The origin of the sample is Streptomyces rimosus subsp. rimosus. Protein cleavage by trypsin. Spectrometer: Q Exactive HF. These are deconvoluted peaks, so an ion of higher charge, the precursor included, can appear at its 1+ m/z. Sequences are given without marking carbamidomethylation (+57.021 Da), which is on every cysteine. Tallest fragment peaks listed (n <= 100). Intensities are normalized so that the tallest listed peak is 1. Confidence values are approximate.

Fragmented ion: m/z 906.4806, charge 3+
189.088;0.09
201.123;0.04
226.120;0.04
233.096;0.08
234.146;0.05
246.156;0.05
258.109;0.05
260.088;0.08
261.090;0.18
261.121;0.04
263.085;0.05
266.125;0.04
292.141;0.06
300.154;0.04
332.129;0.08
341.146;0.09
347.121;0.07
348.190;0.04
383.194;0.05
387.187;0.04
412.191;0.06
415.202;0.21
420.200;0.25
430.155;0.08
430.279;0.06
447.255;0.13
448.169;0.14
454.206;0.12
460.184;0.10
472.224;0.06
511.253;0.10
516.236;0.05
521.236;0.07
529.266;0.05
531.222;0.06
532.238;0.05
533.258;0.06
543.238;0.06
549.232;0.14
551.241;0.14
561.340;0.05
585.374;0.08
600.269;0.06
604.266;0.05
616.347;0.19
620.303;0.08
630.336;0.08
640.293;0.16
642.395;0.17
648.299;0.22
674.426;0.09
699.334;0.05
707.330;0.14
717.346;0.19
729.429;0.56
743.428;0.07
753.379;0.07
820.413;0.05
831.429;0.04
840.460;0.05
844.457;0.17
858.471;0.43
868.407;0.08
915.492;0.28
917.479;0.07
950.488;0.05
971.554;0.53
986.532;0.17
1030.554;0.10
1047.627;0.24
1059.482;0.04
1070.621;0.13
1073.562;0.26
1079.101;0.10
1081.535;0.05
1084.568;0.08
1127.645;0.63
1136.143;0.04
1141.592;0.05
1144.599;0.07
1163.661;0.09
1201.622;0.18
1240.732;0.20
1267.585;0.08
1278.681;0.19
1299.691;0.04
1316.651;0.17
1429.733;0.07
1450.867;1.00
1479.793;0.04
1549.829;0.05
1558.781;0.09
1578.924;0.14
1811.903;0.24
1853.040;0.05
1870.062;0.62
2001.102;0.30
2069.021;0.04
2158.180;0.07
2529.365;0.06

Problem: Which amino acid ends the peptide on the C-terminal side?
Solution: Arginine, written R.

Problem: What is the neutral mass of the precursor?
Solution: 2716.420 Da, found by subtracting 1.00728 from the m/z and multiplying the difference by 3.

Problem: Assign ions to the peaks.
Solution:
585.374 → y5+
642.395 → y6+
729.429 → y7+
858.471 → y8+
971.554 → y9+
1070.621 → y10+
1127.645 → y11+
1240.732 → y12+
1450.867 → y14+
1578.924 → y15+
1870.062 → y18+
2001.102 → y19+
1079.101 → y21++
2529.365 → y25+
189.088 → b2+
448.169 → b5+
717.346 → b8+
1267.585 → b13+
840.460 → y8-H2O+
1853.040 → y18-NH3+
1299.691 → y26-H2O++
258.109 → b3-H2O+
430.155 → b5-H2O+
543.238 → b6-H2O+
600.269 → b7-H2O+
699.334 → b8-H2O+
201.123 → int VT
226.120 → int QP
260.088 → int SGD
266.125 → int HQ
292.141 → int PGH
347.121 → int SSGD
387.187 → int LESG
420.200 → int PGHQ
630.336 → int PGHQPL

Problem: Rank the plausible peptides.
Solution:
1. TSSGDIGVMPGHQPLLGVLESGPVTIR, 0.99

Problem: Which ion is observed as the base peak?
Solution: The peak at m/z 1450.867 is y14+: the last 14 residues (PLLGVLESGPVTIR), charge 1+.

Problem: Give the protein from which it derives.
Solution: ATP synthase epsilon chain (atpC, A0ABY3Z3C8), residues 27 to 53.